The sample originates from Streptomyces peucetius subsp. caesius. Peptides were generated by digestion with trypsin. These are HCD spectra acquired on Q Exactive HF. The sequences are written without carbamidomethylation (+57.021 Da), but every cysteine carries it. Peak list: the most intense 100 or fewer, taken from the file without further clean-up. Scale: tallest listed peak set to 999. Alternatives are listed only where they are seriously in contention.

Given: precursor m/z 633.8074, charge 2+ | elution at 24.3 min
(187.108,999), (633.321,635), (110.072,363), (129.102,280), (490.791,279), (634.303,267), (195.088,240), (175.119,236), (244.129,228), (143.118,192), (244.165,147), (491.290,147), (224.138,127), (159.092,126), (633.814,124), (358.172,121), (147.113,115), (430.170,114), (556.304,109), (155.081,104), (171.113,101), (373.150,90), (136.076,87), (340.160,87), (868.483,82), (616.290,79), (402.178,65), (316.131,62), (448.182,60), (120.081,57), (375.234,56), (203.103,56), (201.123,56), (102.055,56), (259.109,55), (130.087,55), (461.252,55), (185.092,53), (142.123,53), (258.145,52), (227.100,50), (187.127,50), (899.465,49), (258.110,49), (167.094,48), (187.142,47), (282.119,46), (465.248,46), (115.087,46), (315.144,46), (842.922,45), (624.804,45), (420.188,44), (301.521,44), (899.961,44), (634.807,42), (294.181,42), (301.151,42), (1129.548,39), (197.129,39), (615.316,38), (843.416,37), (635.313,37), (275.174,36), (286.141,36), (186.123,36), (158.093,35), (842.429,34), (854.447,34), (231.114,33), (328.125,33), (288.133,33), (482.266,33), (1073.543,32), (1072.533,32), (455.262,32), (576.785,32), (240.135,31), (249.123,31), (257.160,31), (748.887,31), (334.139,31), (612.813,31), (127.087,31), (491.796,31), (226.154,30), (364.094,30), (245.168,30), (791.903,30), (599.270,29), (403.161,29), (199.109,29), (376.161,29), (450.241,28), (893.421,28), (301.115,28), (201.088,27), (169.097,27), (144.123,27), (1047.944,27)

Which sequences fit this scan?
{"HGSMGFGKGNFK": 0.99}

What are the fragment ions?
110.072 -> imm(H); 120.081 -> imm(F); 129.102 -> y1-18; 130.087 -> y1-17; 147.113 -> y1; 167.094 -> a2; 195.088 -> b2; 282.119 -> b3; 294.181 -> y2; 465.248 -> y4; 624.804 -> p-18^2; 854.447 -> y8; 1072.533 -> y10; 1073.543 -> y10+i; 1129.548 -> y11

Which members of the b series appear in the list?
b2 and b3.

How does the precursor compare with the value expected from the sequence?
Since the calculated m/z is 633.8060, the error works out to +2.1 ppm.

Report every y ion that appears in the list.
y1, y2, y4, y8, y10 and y11.

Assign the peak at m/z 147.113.
The ion observed at m/z 147.113 is y1. It represents the last residue (K), charge 1+.